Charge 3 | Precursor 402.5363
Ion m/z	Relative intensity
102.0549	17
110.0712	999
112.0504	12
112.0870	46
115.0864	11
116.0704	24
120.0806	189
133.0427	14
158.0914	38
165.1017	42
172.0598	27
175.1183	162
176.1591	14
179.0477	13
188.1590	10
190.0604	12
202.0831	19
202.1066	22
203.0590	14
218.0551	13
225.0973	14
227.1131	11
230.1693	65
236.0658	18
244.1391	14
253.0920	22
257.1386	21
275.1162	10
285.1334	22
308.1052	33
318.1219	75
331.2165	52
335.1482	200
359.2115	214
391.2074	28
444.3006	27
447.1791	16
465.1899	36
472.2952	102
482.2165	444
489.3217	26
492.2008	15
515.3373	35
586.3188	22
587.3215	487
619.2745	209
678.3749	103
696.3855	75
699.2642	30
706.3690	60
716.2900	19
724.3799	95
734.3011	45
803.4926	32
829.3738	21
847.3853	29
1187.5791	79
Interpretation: [TMT6plex]-ELDHFC[Carbamidomethyl]R
Est. probability: 0.99
Not ruled out: nothing close
Error: +0.7 ppm
Backbone bonds with an ion: 6 of 6
Protein: LIM domain-containing protein (NEMVEDRAFT_v1g160257, A7RLT9)
Position in protein: 179-185
Organism: Nematostella vectensis
Precursor neutral mass: 1204.587 Da
Order not fixed by the main ion series: none
Fragment annotation:
ion	m/z
imm. E	102.0549
imm. H	110.0712
imm. R-NH3	112.0870
imm. F	120.0806
imm. C(cam)	133.0427
y1-NH3	158.0914
y1	175.1183
internal-DH-CO	225.0973
intact tag	230.1693
internal-DH	253.0920
internal-HF-CO	257.1386
internal-HF	285.1334
internal-FC[Carbamidomethyl]	308.1052
y2-NH3	318.1219
a1	331.2165
y2	335.1482
b1	359.2115
a2	444.3006
y3-NH3	465.1899
b2	472.2952
y3	482.2165
b3	587.3215
y4	619.2745
a4	696.3855
b4-H2O	706.3690
y5-H2O	716.2900
b4	724.3799
y5	734.3011
y6-H2O	829.3738
y6	847.3853

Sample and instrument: The sample was prepared from Nematostella vectensis. Experimental condition: material: decellularized mesoglea (extracellular matrix). The proteins were cleaved with trypsin. Acquisition instrument: Q Exactive.